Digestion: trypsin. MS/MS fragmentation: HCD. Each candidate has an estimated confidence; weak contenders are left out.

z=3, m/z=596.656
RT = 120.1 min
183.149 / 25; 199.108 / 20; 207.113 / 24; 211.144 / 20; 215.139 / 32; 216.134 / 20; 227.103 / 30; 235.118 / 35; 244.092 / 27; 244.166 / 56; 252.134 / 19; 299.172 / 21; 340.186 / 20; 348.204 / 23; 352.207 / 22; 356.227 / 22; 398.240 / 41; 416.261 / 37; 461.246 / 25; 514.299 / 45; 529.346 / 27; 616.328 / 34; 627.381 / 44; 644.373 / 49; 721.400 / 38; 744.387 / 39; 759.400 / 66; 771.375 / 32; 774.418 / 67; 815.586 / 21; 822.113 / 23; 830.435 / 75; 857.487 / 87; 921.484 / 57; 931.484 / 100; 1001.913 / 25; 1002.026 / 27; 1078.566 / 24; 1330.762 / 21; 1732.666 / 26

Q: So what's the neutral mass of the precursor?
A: The m/z less the proton mass (1.00728), all multiplied by 3, is 1786.946 Da.

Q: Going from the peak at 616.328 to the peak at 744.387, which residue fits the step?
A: The distance between the peaks is 128.059, which fits the residue mass of glutamine (Q), 128.059.

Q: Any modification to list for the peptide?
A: No, there is none to report.

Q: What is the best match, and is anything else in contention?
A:
- SKTALDQITADDILQR [very high]

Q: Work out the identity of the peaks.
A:
ion	m/z
y8	931.48
y7	830.44
y6	759.40
y5	644.37
b7	744.39
y3	416.26
b6	616.33
y4	529.35
b3-H2O	299.17
b2	216.13
b2-NH3	199.11
Likely interfering peptide: TGIFM(ox)IGGGVPK, charge 2, m/z 596.82; its peaks: y2 244.17, y6 514.30, y7 627.38, y8 774.42, y9 921.48